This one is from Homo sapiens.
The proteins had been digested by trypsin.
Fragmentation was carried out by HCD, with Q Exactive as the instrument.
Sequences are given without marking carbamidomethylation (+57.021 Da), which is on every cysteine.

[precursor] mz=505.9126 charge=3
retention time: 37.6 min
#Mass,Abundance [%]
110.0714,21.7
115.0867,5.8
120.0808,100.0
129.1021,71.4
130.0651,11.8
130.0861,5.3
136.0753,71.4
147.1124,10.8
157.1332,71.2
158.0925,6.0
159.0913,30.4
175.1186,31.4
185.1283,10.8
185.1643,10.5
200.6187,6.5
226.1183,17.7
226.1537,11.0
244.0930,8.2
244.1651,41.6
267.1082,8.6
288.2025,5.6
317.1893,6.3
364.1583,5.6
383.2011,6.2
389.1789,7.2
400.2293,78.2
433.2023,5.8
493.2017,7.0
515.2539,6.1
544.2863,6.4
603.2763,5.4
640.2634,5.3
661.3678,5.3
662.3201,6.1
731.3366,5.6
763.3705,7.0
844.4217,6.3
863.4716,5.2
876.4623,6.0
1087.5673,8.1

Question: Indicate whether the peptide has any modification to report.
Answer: No, none.

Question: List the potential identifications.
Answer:
  FPEHELTFDPQR (very high, 99%)

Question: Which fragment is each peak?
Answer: [(110.07, "imm H"), (120.08, "imm F"), (158.09, "y1-NH3"), (175.12, "y1"), (200.62, "y3 2+"), (364.16, "int(PEH)"), (383.20, "y3-NH3"), (400.23, "y3"), (493.20, "int(PEHE)"), (515.25, "y4"), (640.26, "b5"), (662.32, "y5"), (763.37, "y6"), (876.46, "y7")]

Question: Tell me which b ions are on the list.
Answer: b5.

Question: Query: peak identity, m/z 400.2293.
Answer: The ion y3 accounts for m/z 400.2293: the last 3 residues (PQR), charge 1+.

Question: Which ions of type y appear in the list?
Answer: y1, y3, y4, y5, y6 and y7.